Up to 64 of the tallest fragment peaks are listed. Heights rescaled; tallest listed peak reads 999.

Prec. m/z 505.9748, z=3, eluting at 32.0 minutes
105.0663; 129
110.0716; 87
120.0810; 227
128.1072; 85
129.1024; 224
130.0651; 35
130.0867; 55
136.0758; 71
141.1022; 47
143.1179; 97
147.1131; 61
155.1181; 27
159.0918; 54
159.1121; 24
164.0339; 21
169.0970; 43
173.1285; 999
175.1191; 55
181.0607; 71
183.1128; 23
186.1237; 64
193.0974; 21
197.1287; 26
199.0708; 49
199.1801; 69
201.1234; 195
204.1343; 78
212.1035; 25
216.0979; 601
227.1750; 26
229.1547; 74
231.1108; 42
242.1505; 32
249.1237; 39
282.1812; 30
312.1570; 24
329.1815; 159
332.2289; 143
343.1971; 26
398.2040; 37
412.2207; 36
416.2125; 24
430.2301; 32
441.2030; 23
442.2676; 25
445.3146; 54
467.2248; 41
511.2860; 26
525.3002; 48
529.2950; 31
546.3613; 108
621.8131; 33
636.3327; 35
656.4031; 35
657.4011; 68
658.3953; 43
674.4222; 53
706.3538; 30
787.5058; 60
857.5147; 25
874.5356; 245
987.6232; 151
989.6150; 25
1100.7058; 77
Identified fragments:
147.1131	y1 +K
332.2289	y2 +K[Carbamidomethyl]
445.3146	y3 +L
546.3613	y4 +T
674.4222	y5 +Q
787.5058	y6 +L
874.5356	y7 +S
987.6232	y8 +I
1100.7058	y9 +I
658.3953	y11 2+ +SQ
201.1234	b2 +TV
416.2125	b4 +SQ
529.2950	b5 +I
129.1024	y1-H2O
130.0867	y1-NH3
656.4031	y5-H2O
657.4011	y5-NH3
857.5147	y7-NH3
183.1128	b2-H2O
398.2040	b4-H2O
511.2860	b5-H2O
173.1285	a2
199.1801	int II-CO
216.0979	int SQ
227.1750	int II
242.1505	int QI
329.1815	int SQI
343.1971	int LQT
430.2301	int SLQT
442.2676	int SQII
Sequence: TVSQIISLQTLK[Carbamidomethyl]K (75%) or something else (25%)

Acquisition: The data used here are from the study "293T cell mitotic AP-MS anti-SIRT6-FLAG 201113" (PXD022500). The sample was obtained from Homo sapiens. Experimental condition: strain: HEK293T; material: cells; treatment: paclitaxel (mitotic arrest); time: mitosis; medium: DMEM with 10% fetal bovine serum; extract: anti-FLAG immunoprecipitation, in-gel digest. Protease: trypsin. Spectra from Q Exactive HF, fragmentation method HCD.